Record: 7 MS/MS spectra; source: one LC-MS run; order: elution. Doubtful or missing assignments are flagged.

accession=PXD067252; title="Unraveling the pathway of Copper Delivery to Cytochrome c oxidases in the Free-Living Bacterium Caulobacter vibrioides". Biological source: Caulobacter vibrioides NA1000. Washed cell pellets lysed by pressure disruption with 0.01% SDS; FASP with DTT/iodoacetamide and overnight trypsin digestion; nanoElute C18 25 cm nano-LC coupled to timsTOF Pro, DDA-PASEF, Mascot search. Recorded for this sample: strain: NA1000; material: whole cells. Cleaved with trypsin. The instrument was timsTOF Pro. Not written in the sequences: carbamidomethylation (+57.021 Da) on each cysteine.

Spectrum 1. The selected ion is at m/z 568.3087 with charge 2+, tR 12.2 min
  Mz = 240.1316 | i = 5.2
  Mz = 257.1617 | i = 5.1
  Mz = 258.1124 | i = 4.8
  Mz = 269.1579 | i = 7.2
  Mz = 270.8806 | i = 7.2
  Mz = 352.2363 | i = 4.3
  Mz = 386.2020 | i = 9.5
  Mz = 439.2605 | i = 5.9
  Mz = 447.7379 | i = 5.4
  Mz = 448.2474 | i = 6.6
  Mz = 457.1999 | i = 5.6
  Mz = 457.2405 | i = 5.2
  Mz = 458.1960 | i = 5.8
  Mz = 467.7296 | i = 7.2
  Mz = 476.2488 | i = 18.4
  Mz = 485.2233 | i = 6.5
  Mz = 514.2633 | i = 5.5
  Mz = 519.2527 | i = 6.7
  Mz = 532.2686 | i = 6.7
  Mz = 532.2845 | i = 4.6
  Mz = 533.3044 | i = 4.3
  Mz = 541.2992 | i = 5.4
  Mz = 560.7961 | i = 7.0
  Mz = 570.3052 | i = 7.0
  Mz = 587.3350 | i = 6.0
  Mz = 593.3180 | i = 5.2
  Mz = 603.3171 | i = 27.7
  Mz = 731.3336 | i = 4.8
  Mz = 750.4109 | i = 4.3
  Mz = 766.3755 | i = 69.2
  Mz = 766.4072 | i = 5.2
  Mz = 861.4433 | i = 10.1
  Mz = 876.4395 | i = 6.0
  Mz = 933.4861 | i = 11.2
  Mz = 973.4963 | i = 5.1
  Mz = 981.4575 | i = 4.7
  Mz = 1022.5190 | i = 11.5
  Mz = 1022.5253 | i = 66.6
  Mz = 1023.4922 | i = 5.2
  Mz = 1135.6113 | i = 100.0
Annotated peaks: 532.2686 y4, 603.3171 y5 +A, 766.3755 y6 +Y, 447.7379 y7(2+) +K, 476.2488 y8(2+) +G, 1022.5253 y9 +A, 533.3044 b5, 861.4433 b8 +AEQ, 257.1617 y2-H2O, 386.2020 y3-NH3, 514.2633 y4-H2O, 933.4861 y8-H2O, 467.7296 y8-NH3(2+), 352.2363 b4-H2O, 1135.6113 precursor
Leading candidate: IAGKYAEQQK, high
Elemental formula: C50H82N14O16; Intensity explained: 70%

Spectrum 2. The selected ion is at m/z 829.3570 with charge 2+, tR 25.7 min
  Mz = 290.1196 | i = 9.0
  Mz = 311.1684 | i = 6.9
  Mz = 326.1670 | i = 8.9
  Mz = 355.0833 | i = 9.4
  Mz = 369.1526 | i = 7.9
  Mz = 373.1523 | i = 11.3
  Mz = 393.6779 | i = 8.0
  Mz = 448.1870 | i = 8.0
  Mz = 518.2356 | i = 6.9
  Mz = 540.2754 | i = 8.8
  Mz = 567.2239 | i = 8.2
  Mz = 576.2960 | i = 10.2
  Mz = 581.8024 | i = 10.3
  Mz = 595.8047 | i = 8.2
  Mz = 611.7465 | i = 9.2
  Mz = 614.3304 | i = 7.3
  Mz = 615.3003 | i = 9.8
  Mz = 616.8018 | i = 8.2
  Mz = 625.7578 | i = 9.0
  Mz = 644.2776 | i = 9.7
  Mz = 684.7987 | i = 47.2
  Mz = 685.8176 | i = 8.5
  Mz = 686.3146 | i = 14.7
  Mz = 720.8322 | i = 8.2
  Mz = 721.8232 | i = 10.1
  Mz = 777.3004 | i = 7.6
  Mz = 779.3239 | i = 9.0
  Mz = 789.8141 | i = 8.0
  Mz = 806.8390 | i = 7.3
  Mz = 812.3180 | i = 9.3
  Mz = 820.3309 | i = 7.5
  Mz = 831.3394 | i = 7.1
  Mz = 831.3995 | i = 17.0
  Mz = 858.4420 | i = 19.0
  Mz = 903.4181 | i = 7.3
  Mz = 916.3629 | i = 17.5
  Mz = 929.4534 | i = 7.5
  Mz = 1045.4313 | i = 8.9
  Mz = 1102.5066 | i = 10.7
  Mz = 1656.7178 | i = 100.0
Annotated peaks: 916.3629 y8, 684.7987 y14(2+), 290.1196 b3 +SMA, 369.1526 b4-H2O
Leading candidate: SMAPVGAGASM[Oxidation]ADM[Oxidation]MAK, very low or SMAPVGAGASM[Oxidation]ADMM[Oxidation]AK, very low or SMAPVGAGASMADM[Oxidation]M[Oxidation]AK, very low

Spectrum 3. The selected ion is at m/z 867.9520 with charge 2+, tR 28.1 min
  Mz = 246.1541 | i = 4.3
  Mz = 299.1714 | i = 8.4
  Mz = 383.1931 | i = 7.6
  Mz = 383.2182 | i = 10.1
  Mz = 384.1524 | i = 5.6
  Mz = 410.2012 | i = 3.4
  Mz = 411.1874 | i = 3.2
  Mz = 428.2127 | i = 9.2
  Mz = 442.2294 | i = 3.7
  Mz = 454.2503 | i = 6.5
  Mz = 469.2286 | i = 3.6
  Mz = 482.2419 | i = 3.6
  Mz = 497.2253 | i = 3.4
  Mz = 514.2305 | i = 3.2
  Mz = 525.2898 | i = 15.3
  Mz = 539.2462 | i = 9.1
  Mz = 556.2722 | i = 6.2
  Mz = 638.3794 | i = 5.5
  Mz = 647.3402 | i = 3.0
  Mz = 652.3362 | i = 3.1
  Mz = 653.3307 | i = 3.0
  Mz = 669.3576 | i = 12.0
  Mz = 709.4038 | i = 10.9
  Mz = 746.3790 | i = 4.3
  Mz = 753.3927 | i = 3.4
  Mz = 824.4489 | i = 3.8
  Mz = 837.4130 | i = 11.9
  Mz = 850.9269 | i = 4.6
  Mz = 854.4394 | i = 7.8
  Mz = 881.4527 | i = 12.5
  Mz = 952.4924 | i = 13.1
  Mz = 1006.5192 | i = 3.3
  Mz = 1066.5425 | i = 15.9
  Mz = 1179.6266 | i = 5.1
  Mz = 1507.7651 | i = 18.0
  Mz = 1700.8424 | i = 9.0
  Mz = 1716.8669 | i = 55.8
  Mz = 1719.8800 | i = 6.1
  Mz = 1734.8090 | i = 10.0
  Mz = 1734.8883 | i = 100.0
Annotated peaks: 246.1541 y2 +AR, 383.2182 y3 +H, 454.2503 y4 +A, 525.2898 y5 +A, 638.3794 y6 +L, 709.4038 y7 +A, 824.4489 y8 +D, 881.4527 y9 +G, 952.4924 y10 +A, 1066.5425 y11 +N, 1179.6266 y12 +L, 1507.7651 y15 +AEQ, 299.1714 b3 +QVA, 428.2127 b4 +E, 556.2722 b5 +Q, 669.3576 b6 +L, 854.4394 b8 +NA, 410.2012 b4-H2O, 411.1874 b4-NH3, 539.2462 b5-NH3, 652.3362 b6-NH3, 837.4130 b8-NH3, 1734.8883 precursor, 442.2294 internal AEQL
Leading candidate: QVAEQLNAGDALAAHAR, high
Elemental formula: C72H119N25O25; Intensity explained: 70%

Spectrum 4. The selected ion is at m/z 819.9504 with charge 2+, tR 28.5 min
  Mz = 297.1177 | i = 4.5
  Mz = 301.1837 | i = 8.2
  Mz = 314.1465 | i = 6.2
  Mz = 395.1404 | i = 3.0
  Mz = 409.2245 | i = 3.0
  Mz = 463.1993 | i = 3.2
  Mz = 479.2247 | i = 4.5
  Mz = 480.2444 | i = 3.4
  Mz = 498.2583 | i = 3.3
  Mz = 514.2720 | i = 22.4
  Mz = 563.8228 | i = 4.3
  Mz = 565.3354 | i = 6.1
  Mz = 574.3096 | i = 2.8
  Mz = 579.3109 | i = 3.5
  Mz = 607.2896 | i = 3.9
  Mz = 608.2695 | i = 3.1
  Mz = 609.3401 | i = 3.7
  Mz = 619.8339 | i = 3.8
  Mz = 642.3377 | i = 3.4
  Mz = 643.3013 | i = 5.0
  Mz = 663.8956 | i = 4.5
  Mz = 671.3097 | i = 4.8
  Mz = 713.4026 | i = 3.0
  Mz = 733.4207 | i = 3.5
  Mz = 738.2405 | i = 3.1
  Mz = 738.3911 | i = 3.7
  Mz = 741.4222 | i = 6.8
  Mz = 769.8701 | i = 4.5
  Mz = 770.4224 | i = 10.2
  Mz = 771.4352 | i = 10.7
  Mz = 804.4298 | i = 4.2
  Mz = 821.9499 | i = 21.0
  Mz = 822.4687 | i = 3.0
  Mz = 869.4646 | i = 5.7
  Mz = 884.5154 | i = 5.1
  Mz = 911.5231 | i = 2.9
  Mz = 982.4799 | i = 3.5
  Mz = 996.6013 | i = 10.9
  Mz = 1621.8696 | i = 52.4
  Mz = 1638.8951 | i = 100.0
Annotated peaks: 713.4026 y6, 770.4224 y7 +G, 996.6013 y9 +LI, 314.1465 b3 +QGQ, 514.2720 b5 +IS, 643.3013 b6 +E, 869.4646 b8 +LI, 297.1177 b3-NH3, 409.2245 b4-H2O, 738.3911 b7-H2O, 1638.8951 precursor
Leading candidate: QGQISELIGAKPQNR, fairly high
Elemental formula: C69H119N23O23; Intensity explained: 48%

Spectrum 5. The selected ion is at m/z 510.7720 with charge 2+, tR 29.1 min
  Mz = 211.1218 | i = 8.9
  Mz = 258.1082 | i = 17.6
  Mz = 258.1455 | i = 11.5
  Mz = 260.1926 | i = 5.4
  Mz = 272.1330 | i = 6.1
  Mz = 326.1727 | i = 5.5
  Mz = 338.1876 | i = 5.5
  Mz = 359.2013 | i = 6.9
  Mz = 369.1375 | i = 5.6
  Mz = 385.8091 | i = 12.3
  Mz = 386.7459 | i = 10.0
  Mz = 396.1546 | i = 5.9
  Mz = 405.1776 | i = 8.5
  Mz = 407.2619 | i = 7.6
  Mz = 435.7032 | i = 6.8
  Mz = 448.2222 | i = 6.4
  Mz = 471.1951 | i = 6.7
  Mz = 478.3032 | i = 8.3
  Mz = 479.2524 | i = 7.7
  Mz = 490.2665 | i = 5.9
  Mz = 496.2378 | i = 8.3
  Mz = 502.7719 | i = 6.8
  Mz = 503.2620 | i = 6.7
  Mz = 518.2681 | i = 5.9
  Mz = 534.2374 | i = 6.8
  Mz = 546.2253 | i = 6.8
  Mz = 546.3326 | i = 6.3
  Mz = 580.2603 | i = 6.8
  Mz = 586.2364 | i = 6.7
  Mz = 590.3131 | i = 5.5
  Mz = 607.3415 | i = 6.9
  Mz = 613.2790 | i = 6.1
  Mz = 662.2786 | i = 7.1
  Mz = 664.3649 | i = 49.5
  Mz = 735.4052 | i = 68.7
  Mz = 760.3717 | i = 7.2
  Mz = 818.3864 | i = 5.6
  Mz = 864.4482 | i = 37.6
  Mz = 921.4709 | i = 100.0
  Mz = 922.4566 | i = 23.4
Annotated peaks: 260.1926 y2 +LK, 407.2619 y3 +F, 478.3032 y4 +A, 607.3415 y5 +E, 664.3649 y6 +G, 735.4052 y7 +A, 864.4482 y8 +E, 921.4709 y9 +G, 590.3131 y5-NH3, 359.2013 y7-H2O(2+), 258.1455 a3, 258.1082 internal GEA, 405.1776 internal GEAF
Leading candidate: VGEAGEAFLK, high
Elemental formula: C46H73N11O15; Intensity explained: 62%

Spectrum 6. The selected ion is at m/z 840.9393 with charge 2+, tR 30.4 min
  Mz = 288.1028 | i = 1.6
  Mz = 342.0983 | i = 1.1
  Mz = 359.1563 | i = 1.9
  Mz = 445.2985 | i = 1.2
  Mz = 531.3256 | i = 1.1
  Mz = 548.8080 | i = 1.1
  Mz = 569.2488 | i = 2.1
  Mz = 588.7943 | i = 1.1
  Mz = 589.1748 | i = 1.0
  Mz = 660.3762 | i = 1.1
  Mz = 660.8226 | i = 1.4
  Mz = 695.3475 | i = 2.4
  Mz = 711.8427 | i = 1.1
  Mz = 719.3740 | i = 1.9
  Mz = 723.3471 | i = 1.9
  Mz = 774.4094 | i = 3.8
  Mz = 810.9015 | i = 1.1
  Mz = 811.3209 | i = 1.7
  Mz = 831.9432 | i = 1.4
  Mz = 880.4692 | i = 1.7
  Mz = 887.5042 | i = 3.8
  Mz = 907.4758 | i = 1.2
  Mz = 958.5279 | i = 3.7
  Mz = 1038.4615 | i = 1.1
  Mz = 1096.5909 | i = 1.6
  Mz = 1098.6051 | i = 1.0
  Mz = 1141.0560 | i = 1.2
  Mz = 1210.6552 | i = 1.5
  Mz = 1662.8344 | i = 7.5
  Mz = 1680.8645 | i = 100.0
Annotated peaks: 531.3256 y5, 660.3762 y6 +E, 774.4094 y7 +N, 887.5042 y8 +L, 958.5279 y9 +A, 719.3740 y13(2+), 359.1563 b4, 723.3471 b7 +LNH, 907.4758 b9 +AL, 569.2488 b6-NH3, 695.3475 b14-H2O(2+), 831.9432 precursor-H2O(2+), 1680.8645 precursor
Leading candidate: ATADLNHALNESVAVR, fairly high
Elemental formula: C70H117N23O25; Intensity explained: 82%

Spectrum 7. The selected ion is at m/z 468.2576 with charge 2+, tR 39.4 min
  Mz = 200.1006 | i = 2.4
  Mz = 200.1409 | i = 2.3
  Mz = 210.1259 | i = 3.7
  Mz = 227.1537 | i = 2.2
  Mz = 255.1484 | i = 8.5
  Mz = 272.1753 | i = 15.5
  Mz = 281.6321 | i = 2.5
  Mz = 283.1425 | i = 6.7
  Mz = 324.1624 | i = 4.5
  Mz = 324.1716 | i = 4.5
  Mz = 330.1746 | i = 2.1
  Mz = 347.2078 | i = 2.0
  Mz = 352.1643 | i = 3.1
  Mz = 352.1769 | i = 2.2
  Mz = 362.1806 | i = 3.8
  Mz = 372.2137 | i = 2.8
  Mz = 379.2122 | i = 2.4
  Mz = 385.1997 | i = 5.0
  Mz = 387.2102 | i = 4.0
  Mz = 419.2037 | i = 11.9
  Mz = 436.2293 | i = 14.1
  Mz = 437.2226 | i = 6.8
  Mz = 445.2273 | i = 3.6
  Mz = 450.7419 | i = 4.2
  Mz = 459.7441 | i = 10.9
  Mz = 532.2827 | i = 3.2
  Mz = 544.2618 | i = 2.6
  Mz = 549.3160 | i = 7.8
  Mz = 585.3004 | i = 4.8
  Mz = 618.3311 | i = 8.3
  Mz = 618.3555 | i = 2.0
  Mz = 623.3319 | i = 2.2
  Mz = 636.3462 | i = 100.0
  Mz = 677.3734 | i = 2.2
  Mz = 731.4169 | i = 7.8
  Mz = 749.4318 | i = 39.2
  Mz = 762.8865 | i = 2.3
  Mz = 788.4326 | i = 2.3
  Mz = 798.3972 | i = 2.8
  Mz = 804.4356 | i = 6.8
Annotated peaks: 379.2122 y3 +GFR, 436.2293 y4 +G, 549.3160 y5 +I, 636.3462 y6 +S, 749.4318 y7 +L, 387.2102 b3 +WLS, 362.1806 y3-NH3, 419.2037 y4-NH3, 532.2827 y5-NH3, 618.3311 y6-H2O, 731.4169 y7-H2O, 272.1753 a2, 459.7441 precursor-NH3(2+)
Leading candidate: WLSIGGFR, high
Elemental formula: C45H66N12O10; Intensity explained: 70%